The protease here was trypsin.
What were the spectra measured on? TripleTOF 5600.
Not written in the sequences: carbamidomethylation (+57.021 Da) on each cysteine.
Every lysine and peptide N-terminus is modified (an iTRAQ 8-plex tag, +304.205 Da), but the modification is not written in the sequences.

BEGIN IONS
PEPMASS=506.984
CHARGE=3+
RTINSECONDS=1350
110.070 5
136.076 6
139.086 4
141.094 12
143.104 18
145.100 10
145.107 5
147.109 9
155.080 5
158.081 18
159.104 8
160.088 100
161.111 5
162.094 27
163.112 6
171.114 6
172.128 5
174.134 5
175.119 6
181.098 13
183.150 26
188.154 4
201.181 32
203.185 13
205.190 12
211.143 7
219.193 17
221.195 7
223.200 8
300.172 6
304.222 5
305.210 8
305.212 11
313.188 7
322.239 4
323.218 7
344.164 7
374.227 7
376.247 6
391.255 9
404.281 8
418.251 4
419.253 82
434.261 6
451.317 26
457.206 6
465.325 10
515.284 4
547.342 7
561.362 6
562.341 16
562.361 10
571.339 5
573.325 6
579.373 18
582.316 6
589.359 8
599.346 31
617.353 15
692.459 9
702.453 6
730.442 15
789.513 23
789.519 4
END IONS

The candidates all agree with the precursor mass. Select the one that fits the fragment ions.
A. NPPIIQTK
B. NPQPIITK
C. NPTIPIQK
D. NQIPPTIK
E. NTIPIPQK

Final answer: C, NPTIPIQK.

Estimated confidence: very strong
Peak labels: 451.317 -> y1; 579.373 -> y2; 692.459 -> y3; 789.513 -> y4; 419.253 -> b1; 617.353 -> b3; 730.442 -> b4; 561.362 -> y2-H2O; 562.341 -> y2-NH3; 599.346 -> b3-H2O; 391.255 -> a1; 589.359 -> a3; 305.212 -> whole tag